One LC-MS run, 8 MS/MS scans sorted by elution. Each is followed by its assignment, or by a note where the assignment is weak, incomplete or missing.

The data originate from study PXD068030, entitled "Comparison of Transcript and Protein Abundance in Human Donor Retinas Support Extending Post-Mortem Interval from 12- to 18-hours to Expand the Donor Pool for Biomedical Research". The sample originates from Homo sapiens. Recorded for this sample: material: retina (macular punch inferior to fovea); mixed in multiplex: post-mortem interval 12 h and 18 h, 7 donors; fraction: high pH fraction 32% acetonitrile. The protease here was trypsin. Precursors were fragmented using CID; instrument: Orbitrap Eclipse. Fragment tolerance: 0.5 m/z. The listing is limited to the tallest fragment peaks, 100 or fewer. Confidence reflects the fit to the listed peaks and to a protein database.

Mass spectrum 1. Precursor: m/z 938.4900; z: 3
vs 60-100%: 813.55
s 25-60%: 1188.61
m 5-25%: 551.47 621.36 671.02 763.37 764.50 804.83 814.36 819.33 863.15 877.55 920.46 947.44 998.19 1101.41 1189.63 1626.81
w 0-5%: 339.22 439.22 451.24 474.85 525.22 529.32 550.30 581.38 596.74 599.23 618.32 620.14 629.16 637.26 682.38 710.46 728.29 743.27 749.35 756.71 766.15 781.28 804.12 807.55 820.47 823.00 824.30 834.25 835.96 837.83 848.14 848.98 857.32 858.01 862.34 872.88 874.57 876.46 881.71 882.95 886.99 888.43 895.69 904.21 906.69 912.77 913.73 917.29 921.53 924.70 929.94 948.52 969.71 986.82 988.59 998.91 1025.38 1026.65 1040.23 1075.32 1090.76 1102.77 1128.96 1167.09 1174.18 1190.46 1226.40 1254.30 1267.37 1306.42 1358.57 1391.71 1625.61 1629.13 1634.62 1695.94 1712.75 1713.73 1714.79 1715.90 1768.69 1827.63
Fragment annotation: 763.37 y5, 988.59 y8 +GPA, 1101.41 y9 +P[Oxidation], 551.47 y9++, 1188.61 y10 +S, 877.55 y17++, 998.19 y20++ +GAP[Oxidation], 819.33 b6, 876.46 b7 +G, 947.44 b8 +A, 1712.75 b17, 813.55 y15++ or b16++, 820.47 b6 isotope, 948.52 b8 isotope, 1189.63 y10 isotope, 1713.73 b17 isotope
Peptide candidates:
* [TMTpro]-GETGAVGAP[Oxidation]GAP[Oxidation]GPP[Oxidation]GSP[Oxidation]GPAGPTGK[TMTpro]	likely
* [TMTpro]-GETGAVGAP[Oxidation]GAP[Oxidation]GP[Oxidation]PGSP[Oxidation]GPAGPTGK[TMTpro]	long shot
Too few site-determining ions to place the modification firmly.
Neutral mass: 2812.448 Da

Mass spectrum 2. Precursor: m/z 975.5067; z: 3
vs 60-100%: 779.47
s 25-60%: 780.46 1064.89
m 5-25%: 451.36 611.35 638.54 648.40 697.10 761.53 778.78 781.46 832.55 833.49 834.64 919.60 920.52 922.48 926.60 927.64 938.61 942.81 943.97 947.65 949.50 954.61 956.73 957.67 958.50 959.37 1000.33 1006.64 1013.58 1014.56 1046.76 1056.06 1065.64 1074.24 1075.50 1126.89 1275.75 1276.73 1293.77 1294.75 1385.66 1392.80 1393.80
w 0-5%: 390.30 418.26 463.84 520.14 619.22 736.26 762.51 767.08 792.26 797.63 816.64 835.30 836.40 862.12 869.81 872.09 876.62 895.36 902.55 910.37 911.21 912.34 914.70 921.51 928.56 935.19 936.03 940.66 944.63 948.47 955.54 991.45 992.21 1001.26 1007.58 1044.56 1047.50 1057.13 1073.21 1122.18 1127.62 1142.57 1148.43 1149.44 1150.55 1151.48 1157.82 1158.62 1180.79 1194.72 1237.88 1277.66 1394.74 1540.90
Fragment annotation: 451.36 y1 +K[TMTpro], 611.35 y2 +C[Carbamidomethyl], 779.47 y4 +PA, 926.60 y5 +F, 1013.58 y6 +S, 1142.57 y7 +E, 1385.66 y9 +QD, 767.08 y10++ +M[Oxidation], 418.26 b1 +[TMTpro]-I, 648.40 b3 +MV, 761.53 b4 +L, 832.55 b5 +A, 919.60 b6 +S, 1006.64 b7 +S, 1194.72 b9 +ST, 1293.77 b10 +V, 1392.80 b11 +V, 834.64 b13++ +M[Oxidation]Q, 956.73 b15++ +DE, 1275.75 b10-H2O, 638.54 b10-H2O++, 1064.89 b17-H2O++, 1065.64 a8, 780.46 y4 isotope, 920.52 b6 isotope, 927.64 y5 isotope, 1007.58 b7 isotope, 1014.56 y6 isotope, 1276.73 b10-H2O isotope
Peptide candidates:
* [TMTpro]-IMVLASSSTVVM[Oxidation]QDESFPAC[Carbamidomethyl]K[TMTpro]	near certain
Modified residues: a TMTpro tag on the N-terminus, oxidation on M12, carbamidomethylation on C20 and a TMTpro tag on K21
Share of listed intensity explained: 53%
Backbone bonds with an ion: 17 of 20
Protein: Microtubule-associated protein 1B (MAP1B, P46821)
Organism: Homo sapiens
Neutral mass: 2923.498 Da
Residues the ladder does not order: M2-V3, S8-T9, P18-A19

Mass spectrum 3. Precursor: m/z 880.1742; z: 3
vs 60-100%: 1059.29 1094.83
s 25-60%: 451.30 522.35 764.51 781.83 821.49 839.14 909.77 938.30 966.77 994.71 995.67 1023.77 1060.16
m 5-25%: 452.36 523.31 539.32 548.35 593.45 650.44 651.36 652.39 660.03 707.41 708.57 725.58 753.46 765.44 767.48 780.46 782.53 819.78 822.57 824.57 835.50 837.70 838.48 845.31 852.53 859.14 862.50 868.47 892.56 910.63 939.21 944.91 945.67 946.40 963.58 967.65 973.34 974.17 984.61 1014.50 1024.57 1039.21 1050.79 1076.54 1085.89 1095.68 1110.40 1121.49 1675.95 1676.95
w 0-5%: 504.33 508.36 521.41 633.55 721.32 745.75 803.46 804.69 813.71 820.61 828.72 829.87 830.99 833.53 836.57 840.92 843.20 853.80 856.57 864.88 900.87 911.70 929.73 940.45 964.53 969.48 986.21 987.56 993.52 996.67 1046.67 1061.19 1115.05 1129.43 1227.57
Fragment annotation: 451.30 y1 +K[TMTpro], 522.35 y2 +A, 593.45 y3 +A, 650.44 y4 +G, 707.41 y5 +G, 764.51 y6 +G, 821.49 y7 +G, 892.56 y8 +A, 963.58 y9 +A, 1076.54 y10 +I, 539.32 b2 +[TMTpro]-YA, 652.39 b3 +L, 780.46 b4 +Q, 725.58 b11++, 781.83 b12++ +L, 1675.95 b13 +I, 838.48 b13++, 909.77 b15++ +AA, 938.30 b16++ +G, 966.77 b17++ +G, 1023.77 b19++ +GG, 1059.29 b20++ +A, 1094.83 b21++ +A, 504.33 y2-H2O, 803.46 y7-H2O, 521.41 b2-H2O, 862.50 b5-NH3, 1085.89 b21-H2O++ or y21++, 452.36 y1 isotope, 523.31 y2 isotope, 651.36 y4 isotope, 708.57 y5 isotope, 822.57 y7 isotope, 964.53 y9 isotope, 1676.95 b13 isotope
Peptide candidates:
* [TMTpro]-YALQVDPSTGLLIAAGGGGAAK[TMTpro]	near certain
Modified residues: a TMTpro tag on the N-terminus and a TMTpro tag on K22
Share of listed intensity explained: 59%
Backbone bonds with an ion: 14 of 21
Protein: Guanine nucleotide-exchange factor SEC12 (PREB, Q9HCU5)
Organism: Homo sapiens
Neutral mass: 2637.501 Da
Residues the ladder does not order: Y1-A2, V5-L11

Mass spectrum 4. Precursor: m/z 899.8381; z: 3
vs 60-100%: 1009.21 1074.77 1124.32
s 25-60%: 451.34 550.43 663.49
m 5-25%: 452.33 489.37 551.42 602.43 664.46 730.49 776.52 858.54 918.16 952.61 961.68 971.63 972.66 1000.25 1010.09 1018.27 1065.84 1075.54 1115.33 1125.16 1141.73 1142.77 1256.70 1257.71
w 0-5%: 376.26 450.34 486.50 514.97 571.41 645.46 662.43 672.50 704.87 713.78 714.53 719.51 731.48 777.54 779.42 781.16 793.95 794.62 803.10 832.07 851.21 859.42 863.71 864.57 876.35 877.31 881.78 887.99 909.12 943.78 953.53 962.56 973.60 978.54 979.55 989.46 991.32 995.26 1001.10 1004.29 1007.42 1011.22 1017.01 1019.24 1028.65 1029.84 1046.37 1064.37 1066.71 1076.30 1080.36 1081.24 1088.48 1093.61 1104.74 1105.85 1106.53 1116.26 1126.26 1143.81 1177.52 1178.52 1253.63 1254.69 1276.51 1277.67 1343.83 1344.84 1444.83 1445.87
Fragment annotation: 451.34 y1 +K[TMTpro], 550.43 y2 +V, 663.49 y3 +L, 776.52 y4 +I, 1093.61 y7 +DDS, 1253.63 y8 +C[Carbamidomethyl], 489.37 b2 +[TMTpro]-AI, 602.43 b3 +L, 730.49 b4 +Q, 858.54 b5 +Q, 971.63 b6 +L, 1028.65 b7 +G, 1141.73 b8 +L, 1256.70 b9 +N[Deamidated], 1343.83 b10 +S, 672.50 b10++, 1444.83 b11 +T, 918.16 b14++ +C[Carbamidomethyl]DD, 961.68 b15++ +S, 1018.27 b16++ +I, 1074.77 b17++ +L, 1124.32 b18++ +V, 645.46 y3-H2O, 793.95 b12-H2O++, 952.61 b15-H2O++, 1009.21 b16-H2O++, 1065.84 b17-H2O++, 452.33 y1 isotope, 551.42 y2 isotope, 664.46 y3 isotope, 731.48 b4 isotope, 777.54 y4 isotope, 859.42 b5 isotope, 972.66 b6 isotope, 1029.84 b7 isotope, 1142.77 b8 isotope, 1254.69 y8 isotope, 1257.71 b9 isotope, 1344.84 b10 isotope, 1445.87 b11 isotope
Peptide candidates:
* [TMTpro]-AILQQLGLN[Deamidated]STC[Carbamidomethyl]DDSILVK[TMTpro]	near certain
Modified residues: a TMTpro tag on the N-terminus, deamidation on N9, carbamidomethylation on C12 and a TMTpro tag on K19
Share of listed intensity explained: 75%
Backbone bonds with an ion: 16 of 18
Protein: Hexokinase-1 (HK1, P19367)
Organism: Homo sapiens
Neutral mass: 2696.492 Da
Residues the ladder does not order: A1-I2

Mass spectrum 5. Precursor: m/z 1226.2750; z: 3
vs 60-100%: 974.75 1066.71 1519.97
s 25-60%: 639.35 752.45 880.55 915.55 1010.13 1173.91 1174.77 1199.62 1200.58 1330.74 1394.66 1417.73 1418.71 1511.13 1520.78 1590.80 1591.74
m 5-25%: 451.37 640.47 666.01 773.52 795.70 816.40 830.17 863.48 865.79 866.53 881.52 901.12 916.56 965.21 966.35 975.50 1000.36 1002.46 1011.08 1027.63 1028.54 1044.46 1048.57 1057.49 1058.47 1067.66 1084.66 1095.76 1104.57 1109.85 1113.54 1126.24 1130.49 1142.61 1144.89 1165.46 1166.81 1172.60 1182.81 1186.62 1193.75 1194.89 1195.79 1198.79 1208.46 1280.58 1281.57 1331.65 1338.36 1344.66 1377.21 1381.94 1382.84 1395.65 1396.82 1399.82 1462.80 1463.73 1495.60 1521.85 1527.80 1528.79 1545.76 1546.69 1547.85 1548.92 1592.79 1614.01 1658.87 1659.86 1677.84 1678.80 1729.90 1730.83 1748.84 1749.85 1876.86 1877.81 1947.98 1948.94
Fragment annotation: 451.37 y1 +K[TMTpro], 639.35 y3 +GM, 752.45 y4 +I, 880.55 y5 +Q, 1027.63 y6 +F, 1084.66 y7 +G, 1199.62 y8 +N[Deamidated], 1417.73 y10 +AM[Oxidation], 1545.76 y11 +Q, 773.52 y11++, 1658.87 y12 +I, 830.17 y12++, 1729.90 y13 +A, 901.12 y14++ +A, 965.21 y15++ +Q, 1338.36 y22++, 1381.94 y23++ +S, 816.40 b4, 915.55 b5 +V, 1002.46 b6 +S, 1280.58 b8 +YD, 1394.66 b9 +N, 1590.80 b11 +PV, 1677.84 b12 +S, 1748.84 b13 +A, 1876.86 b14 +Q, 1947.98 b15 +A, 974.75 b15++, 1010.13 b16++ +A, 1066.71 b17++ +I, 1130.49 b18++ +Q, 1519.97 b25++, 1614.01 b27++ +GM, 863.48 y5-NH3, 1527.80 y11-H2O, 1528.79 y11-NH3, 1659.86 b12-H2O, 1730.83 b13-H2O, 1057.49 b17-H2O++, 640.47 y3 isotope, 881.52 y5 isotope, 916.56 b5 isotope, 1028.54 y6 isotope, 1200.58 y8 isotope, 1281.57 b8 isotope, 1395.65 b9 isotope, 1418.71 y10 isotope, 1546.69 y11 isotope, 1591.74 b11 isotope, 1678.80 b12 isotope, 1749.85 b13 isotope, 1877.81 b14 isotope
Peptide candidates:
* [TMTpro]-C[Carbamidomethyl]FGFVSYDNPVSAQAAIQAM[Oxidation]N[Deamidated]GFQIGMK[TMTpro]	near certain
Modified residues: a TMTpro tag on the N-terminus, carbamidomethylation on C1, oxidation on M20, deamidation on N21 and a TMTpro tag on K28
Share of listed intensity explained: 65%
Backbone bonds with an ion: 20 of 27
Protein: CUGBP Elav-like family member 2 (CELF2, O95319)
Organism: Homo sapiens
Neutral mass: 3675.803 Da
Residues the ladder does not order: C1-F4, Y7-D8, P10-V11, A19-M20, G26-M27

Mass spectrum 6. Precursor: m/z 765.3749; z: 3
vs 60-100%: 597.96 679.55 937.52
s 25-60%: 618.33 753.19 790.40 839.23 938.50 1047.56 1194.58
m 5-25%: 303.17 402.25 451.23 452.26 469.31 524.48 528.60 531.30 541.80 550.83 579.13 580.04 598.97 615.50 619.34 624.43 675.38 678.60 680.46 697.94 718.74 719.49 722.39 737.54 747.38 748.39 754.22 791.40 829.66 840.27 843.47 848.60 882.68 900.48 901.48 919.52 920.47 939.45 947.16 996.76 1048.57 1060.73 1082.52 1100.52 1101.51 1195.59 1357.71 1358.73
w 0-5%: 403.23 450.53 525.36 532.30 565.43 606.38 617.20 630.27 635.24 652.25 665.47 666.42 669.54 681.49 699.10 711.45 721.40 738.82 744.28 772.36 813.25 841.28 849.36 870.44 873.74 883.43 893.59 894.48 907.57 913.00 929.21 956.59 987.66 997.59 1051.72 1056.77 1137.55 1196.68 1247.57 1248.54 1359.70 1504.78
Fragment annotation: 303.17 y2 +QR, 402.25 y3 +V, 531.30 y4 +E, 618.33 y5 +S, 675.38 y6 +G, 790.40 y7 +N[Deamidated], 937.52 y8 +F, 469.31 y8++, 1100.52 y9 +Y, 550.83 y9++, 1247.57 y10 +F, 624.43 y10++, 697.94 y11++ +F, 565.43 b2 +[TMTpro]-FL, 843.47 b4 +DY, 900.48 b5 +G, 1047.56 b6 +F, 524.48 b6++, 1194.58 b7 +F, 597.96 b7++, 1357.71 b8 +Y, 679.55 b8++, 1504.78 b9 +F, 753.19 b9++, 839.23 b11++ +N[Deamidated]G, 882.68 b12++ +S, 996.76 b14++ +EV, 772.36 y7-H2O, 1082.52 y9-H2O, 403.23 y3 isotope, 532.30 y4 isotope, 619.34 y5 isotope, 791.40 y7 isotope, 901.48 b5 isotope, 938.50 y8 isotope, 1048.57 b6 isotope, 1101.51 y9 isotope, 1195.59 b7 isotope, 1248.54 y10 isotope, 1358.73 b8 isotope
Peptide candidates:
* [TMTpro]-FLDYGFFYFN[Deamidated]GSEVQR	near certain
Modified residues: a TMTpro tag on the N-terminus and deamidation on N10
Share of listed intensity explained: 73%
Backbone bonds with an ion: 12 of 15
Protein: Synaptojanin-1 (SYNJ1, O43426)
Organism: Homo sapiens
Neutral mass: 2293.103 Da
Residues the ladder does not order: F1-L2, D3-Y4, Q15-R16

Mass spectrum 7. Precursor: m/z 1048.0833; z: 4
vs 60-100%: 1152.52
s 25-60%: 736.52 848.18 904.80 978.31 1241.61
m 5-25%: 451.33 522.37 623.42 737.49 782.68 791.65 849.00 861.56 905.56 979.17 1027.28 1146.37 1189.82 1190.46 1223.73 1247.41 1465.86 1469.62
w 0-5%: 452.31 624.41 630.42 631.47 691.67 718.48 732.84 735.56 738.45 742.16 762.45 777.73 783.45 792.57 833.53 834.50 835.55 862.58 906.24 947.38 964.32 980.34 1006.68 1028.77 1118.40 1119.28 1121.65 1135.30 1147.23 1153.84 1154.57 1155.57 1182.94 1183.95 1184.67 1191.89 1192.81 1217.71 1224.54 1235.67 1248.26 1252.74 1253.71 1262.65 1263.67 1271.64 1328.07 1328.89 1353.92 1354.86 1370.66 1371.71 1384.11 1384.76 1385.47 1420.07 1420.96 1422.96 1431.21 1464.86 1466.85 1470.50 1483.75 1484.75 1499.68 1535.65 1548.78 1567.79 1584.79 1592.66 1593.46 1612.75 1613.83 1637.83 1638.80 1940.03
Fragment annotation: 451.33 y1 +K[TMTpro], 522.37 y2 +A, 623.42 y3 +T, 736.52 y4 +I, 835.55 y5 +V, 1006.68 y7 +GN, 1121.65 y8 +D, 1252.74 y9 +M, 762.45 b5, 861.56 b6 +V, 791.65 b13++, 848.18 b14++ +L, 904.80 b15++ +L, 978.31 b16++ +F, 718.48 y4-H2O, 1235.67 y9-NH3, 1464.86 b12-H2O, 1465.86 b12-NH3, 782.68 b13-H2O++, 833.53 a6, 452.31 y1 isotope, 624.41 y3 isotope, 737.49 y4 isotope, 862.58 b6 isotope, 1253.71 y9 isotope, 1466.85 b12-NH3 isotope
Peptide candidates:
* [TMTpro]-GITSVVPSHQATVLLFEPSN[Deamidated]GTLLAVMDGNVITAK[TMTpro]	very likely
* [TMTpro]-GITSVVPSHQ[Deamidated]ATVLLFEPSNGTLLAVMDGNVITAK[TMTpro]	long shot
Too few site-determining ions to place the modification firmly.
Modified residues: a TMTpro tag on the N-terminus, deamidation on N20 and a TMTpro tag on K35
Share of listed intensity explained: 42%
Backbone bonds with an ion: 14 of 34
Protein: Ketimine reductase mu-crystallin (CRYM, Q14894)
Organism: Homo sapiens
Neutral mass: 4188.304 Da
Residues the ladder does not order: G1-V5, P7-V13, E17-V26, G29-N30

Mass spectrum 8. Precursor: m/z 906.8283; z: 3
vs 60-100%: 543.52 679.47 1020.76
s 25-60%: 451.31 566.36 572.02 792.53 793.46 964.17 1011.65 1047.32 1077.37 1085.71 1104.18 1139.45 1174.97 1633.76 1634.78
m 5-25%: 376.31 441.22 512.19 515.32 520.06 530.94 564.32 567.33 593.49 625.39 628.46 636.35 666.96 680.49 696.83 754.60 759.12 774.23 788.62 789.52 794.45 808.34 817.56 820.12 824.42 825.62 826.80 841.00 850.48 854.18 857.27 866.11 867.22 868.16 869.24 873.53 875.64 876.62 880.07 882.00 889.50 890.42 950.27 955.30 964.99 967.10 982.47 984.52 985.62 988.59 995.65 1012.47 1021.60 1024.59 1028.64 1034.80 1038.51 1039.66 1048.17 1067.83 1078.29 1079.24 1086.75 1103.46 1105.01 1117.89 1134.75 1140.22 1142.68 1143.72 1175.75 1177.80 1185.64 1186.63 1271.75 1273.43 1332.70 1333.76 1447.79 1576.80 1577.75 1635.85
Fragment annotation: 451.31 y1 +K[TMTpro], 566.36 y2 +D, 679.47 y3 +L, 792.53 y4 +L, 988.59 y6 +PV, 1085.71 y7 +P, 543.52 y7++, 1142.68 y8 +G, 572.02 y8++, 1271.75 y9 +E, 636.35 y9++, 841.00 y12++ +FFD, 515.32 b2 +[TMTpro]-PI, 628.46 b3 +L, 875.64 b5 +C[Carbamidomethyl]S, 1038.51 b6 +Y, 1185.64 b7 +F, 1332.70 b8 +F, 1447.79 b9 +D, 1576.80 b10 +E, 1633.76 b11 +G, 817.56 b11++, 866.11 b12++ +P, 964.17 b14++ +PV, 1020.76 b15++ +L, 1077.37 b16++ +L, 1134.75 b17++ +D, 873.53 y5-H2O, 1067.83 y7-H2O, 1011.65 b15-H2O++, 567.33 y2 isotope, 680.49 y3 isotope, 793.46 y4 isotope, 1039.66 b6 isotope, 1086.75 y7 isotope, 1143.72 y8 isotope, 1186.63 b7 isotope, 1333.76 b8 isotope, 1577.75 b10 isotope, 1634.78 b11 isotope
Peptide candidates:
* [TMTpro]-PILC[Carbamidomethyl]SYFFDEGPPVLLDK[TMTpro]	near certain
Modified residues: a TMTpro tag on the N-terminus, carbamidomethylation on C4 and a TMTpro tag on K18
Share of listed intensity explained: 58%
Backbone bonds with an ion: 14 of 17
Protein: Retinol-binding protein 3 (RBP3, P10745)
Organism: Homo sapiens
Neutral mass: 2717.463 Da
Residues the ladder does not order: P1-I2, C4-S5, P13-V14